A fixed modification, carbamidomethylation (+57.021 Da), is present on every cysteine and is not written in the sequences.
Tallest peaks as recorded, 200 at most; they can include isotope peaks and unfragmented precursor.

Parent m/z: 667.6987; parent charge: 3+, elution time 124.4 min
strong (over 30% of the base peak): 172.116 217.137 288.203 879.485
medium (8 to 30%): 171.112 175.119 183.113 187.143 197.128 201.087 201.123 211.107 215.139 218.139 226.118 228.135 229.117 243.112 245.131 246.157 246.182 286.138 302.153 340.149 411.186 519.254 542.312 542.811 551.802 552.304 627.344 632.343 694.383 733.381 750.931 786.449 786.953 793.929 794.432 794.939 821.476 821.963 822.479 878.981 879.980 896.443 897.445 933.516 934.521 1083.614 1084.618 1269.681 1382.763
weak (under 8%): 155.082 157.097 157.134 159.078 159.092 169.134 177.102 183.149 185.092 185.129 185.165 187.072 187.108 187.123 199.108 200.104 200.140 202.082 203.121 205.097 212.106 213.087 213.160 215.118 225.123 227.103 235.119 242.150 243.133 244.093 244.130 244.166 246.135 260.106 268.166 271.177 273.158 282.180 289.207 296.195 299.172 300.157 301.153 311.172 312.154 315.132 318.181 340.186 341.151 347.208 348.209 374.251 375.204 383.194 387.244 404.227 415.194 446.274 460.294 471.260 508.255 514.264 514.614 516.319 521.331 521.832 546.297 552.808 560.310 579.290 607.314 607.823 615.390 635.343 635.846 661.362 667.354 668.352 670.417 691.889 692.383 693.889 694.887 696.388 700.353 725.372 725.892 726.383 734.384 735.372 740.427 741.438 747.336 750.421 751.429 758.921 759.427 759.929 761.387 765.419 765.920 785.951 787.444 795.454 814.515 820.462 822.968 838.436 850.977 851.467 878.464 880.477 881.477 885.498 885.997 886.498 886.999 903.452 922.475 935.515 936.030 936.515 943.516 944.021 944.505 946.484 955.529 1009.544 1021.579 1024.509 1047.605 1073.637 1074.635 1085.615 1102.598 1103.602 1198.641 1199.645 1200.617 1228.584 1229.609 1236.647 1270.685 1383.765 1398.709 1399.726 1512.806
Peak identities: 246.18 = y2, 814.52 = y7, 1083.61 = y10, 542.31 = y10^2, 1198.64 = y11, 1269.68 = y12, 635.34 = y12^2, 1382.76 = y13, 691.89 = y13^2, 765.42 = y14^2, 793.93 = y15^2, 878.98 = y17^2, 245.13 = b2, 302.15 = b3, 878.46 = b17^2, 1512.81 = y14-NH3, 217.14 = a2, 228.14 = int GLG, 244.09 = int ADG, 300.16 = int LAD, 318.18 = int LGF, 375.20 = int GLGF, 218.14 = a2 M+1, 246.14 = b2 M+1, 542.81 = y10^2 M+1, 635.85 = y12^2 M+1, 765.92 = y14^2 M+1, 794.43 = y15^2 M+1, 794.94 = y15^2 M+2, 879.49 = y17^2 M+1, 879.98 = y17^2 M+2, 880.48 = y17^2 M+3, 1084.62 = y10 M+1, 1085.62 = y10 M+2, 1199.65 = y11 M+1, 1270.69 = y12 M+1, 1383.77 = y13 M+1
Assignment: MIGLGFLADGPDRIGEIVK (near certain)
Mods: none | Precursor mass error: -1.1 ppm | Share of listed intensity explained: 32% | Bond coverage: 10 of 18 | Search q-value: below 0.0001 | Observed mass: 2000.074 Da

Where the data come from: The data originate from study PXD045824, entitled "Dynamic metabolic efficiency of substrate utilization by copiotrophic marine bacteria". The study covers Alteromonas macleodii and Ruegeria pomeroyi DSS-3. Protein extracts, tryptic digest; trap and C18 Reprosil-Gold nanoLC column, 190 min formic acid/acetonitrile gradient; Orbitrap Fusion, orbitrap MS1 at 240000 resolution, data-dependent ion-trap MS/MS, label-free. Experimental condition: strain: DSS-3; material: cells; medium: glucose + acetate. enzyme=trypsin. Data were collected on Orbitrap Fusion.